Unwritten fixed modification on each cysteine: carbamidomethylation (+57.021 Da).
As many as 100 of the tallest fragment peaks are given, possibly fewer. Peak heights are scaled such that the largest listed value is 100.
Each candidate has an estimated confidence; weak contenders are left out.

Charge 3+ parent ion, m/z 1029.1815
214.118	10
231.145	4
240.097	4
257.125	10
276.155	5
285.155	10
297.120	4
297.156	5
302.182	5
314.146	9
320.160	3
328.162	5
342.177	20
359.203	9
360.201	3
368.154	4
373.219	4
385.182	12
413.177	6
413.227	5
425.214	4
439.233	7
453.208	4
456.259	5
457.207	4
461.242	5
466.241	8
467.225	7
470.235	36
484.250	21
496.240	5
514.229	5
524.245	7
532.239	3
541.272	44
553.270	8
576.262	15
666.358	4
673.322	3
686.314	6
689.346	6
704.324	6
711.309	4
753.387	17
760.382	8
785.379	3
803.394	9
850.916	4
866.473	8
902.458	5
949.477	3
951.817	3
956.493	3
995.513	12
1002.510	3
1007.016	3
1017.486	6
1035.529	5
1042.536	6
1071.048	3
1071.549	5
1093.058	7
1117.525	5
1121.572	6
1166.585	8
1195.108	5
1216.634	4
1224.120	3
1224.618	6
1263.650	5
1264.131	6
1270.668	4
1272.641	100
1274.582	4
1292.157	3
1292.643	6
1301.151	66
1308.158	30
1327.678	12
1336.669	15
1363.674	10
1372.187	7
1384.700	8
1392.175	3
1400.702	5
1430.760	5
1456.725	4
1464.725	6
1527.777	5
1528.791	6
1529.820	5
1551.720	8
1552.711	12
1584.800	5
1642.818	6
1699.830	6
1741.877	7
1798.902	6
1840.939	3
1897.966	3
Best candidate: no reliable match
Measured neutral mass: 3084.523 Da

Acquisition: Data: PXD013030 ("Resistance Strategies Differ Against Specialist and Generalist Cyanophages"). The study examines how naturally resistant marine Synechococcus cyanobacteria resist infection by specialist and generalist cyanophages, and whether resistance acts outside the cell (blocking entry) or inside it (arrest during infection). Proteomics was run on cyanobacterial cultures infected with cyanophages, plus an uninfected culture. The sample: organism: Synechococcus; treatment: cyanophage infection. Digestion was done with trypsin. Acquisition details: instrument Q Exactive, fragmentation HCD.